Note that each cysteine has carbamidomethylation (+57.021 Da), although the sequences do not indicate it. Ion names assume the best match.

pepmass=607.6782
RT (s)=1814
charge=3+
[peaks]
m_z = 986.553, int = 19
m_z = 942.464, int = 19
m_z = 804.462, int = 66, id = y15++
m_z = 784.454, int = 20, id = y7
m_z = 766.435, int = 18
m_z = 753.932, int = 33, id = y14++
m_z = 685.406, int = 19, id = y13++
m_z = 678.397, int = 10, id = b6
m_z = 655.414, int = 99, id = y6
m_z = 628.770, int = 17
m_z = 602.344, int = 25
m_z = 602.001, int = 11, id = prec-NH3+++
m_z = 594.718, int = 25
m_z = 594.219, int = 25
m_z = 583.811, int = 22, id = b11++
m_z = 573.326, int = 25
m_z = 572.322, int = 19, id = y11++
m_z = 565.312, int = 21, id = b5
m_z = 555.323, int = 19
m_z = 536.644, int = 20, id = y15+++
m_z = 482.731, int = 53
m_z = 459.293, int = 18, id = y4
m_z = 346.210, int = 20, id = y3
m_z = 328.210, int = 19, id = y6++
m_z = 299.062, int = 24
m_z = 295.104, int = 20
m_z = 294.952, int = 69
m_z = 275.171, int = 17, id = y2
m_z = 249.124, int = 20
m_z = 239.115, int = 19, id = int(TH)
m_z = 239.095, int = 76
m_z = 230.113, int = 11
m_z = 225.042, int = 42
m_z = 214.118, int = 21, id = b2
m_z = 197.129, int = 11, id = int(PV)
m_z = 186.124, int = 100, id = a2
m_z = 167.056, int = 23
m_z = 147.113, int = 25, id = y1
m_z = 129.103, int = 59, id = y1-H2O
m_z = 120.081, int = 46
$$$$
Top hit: NVTHILSSGKEPVIAQK, near certain
Theoretical neutral mass: 1820.0156 Da
Explained intensity: 53%
From protein: Protein transport protein Sec31B (SEC31B, Q9NQW1)
Position in protein: 101-117
Measured neutral mass: 1820.013 Da
Order not fixed by the main ion series: N1-V2, S7-K10, P12-V13

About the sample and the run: Organism of origin: Homo sapiens. Note that fragmentation was by HCD.